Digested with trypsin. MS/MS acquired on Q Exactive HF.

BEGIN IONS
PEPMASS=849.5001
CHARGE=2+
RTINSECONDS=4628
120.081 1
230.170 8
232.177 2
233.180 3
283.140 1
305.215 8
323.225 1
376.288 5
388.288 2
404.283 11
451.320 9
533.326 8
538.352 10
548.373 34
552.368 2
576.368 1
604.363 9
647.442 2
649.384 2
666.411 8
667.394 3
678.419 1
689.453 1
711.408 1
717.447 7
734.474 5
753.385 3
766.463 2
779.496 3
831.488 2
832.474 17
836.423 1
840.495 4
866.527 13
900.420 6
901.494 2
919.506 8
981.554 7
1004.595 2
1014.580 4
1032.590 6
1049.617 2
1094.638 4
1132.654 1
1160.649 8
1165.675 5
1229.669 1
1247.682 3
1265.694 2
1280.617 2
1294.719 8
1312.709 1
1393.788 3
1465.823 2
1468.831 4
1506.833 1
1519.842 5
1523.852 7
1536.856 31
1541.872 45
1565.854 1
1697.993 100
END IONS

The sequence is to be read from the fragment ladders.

Precursor record: m/z 849.5001 | charge 2+ | neutral mass 1696.986 Da.

From the C-terminus, the y series, with water plus one proton (19.018) as its origin:
y1 451.320: +432.302 = K(+304.21)
y2 538.352: +87.032 = S
y3 666.411: +128.059 = Q
y4 779.496: +113.085 = L/I
y5 866.527: +87.031 = S
y6 981.554: +115.027 = D
y7 1094.638: +113.084 = L/I
y8 1165.675: +71.037 = A
y9 1294.719: +129.044 = E
Last y -> MH+ (whole peptide): 403.27 = V with the terminal +304.21

In the b series, reading runs from the N-terminus and begins at a proton (1.007):
b1 404.283: +403.276 = V with the terminal +304.21
b2 533.326: +129.043 = E
b3 604.363: +71.037 = A
b4 717.447: +113.084 = L/I
b5 832.474: +115.027 = D
b6 919.506: +87.032 = S
b7 1032.590: +113.084 = L/I
b8 1160.649: +128.059 = Q
b9 1247.682: +87.033 = S
From: last b ion; to: whole peptide (MH+ - H2O); difference: 432.30 = K(+304.21)

We match the spectrum to [+304.2071]-VEALDSLQSK[+304.2071], calculated mass 1696.986 Da. Note that the steps do not separate L from I.

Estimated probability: 99%
Peaks accounted for:
305.22  cleaved tag
376.29  a(1)
404.28  b(1)
451.32  y(1)
533.33  b(2)
538.35  y(2)
576.37  a(3)
604.36  b(3)
649.38  y(3)-NH3
666.41  y(3)
689.45  a(4)
717.45  b(4)
779.50  y(4)
832.47  b(5)
840.50  parent-H2O²⁺
866.53  y(5)
901.49  b(6)-H2O
919.51  b(6)
981.55  y(6)
1004.60  a(7)
1014.58  b(7)-H2O
1032.59  b(7)
1094.64  y(7)
1132.65  a(8)
1160.65  b(8)
1165.68  y(8)
1229.67  b(9)-H2O
1247.68  b(9)
1294.72  y(9)
1697.99  parent